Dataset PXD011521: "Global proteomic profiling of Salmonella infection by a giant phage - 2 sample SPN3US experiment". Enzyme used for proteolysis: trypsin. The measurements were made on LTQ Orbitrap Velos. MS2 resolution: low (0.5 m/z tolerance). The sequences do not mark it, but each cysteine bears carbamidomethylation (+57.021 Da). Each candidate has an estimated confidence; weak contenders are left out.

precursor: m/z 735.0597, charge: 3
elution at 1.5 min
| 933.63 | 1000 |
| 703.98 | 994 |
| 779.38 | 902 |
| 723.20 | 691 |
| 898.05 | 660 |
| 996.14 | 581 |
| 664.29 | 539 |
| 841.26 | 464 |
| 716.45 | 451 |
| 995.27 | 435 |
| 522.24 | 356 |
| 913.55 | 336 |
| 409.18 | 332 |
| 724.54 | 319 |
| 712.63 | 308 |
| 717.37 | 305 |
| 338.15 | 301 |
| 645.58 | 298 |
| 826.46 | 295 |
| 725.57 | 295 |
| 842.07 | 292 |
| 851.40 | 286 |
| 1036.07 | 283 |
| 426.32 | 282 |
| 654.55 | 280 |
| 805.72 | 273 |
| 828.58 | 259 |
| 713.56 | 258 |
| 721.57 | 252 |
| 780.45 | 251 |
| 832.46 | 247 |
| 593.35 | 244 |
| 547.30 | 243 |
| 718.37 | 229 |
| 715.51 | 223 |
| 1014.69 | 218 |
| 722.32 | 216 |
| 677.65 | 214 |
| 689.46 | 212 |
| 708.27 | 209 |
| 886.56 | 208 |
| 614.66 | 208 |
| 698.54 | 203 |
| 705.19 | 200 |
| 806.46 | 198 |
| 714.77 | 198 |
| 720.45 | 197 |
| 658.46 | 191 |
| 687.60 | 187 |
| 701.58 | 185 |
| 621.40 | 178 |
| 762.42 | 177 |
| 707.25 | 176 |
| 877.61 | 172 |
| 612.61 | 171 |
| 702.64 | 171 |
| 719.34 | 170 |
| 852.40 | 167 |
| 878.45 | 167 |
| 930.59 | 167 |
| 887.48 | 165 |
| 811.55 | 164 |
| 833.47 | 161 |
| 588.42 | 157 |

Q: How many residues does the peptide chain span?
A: It contains 21 residues.

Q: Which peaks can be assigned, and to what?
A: 933.63 [b19^2], 703.98 [b14-H2O^2], 779.38 [y7], 898.05 [b18^2], 664.29 [y6], 841.26 [b17^2], 522.24 [y4], 913.55 [b9], 409.18 [y3], 712.63 [b14^2], 338.15 [y2], 826.46 [b8], 780.45 [y7 isotope], 832.46 [b17-H2O^2], 593.35 [y5], 689.46 [y13^2], 878.45 [y8]

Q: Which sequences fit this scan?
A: AIVM(+15.99)PNLASPITTVDAAIAYR (confidence 0.99)

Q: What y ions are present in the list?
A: y2, y3, y4, y5, y6, y7, y8 and y13.

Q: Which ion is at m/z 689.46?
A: The ion y13^2 gives the peak at m/z 689.46; it corresponds to the last 13 residues (SPITTVDAAIAYR), charge 2+.

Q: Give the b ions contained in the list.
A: b8, b9, b14, b17, b18 and b19.

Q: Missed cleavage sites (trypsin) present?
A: None present.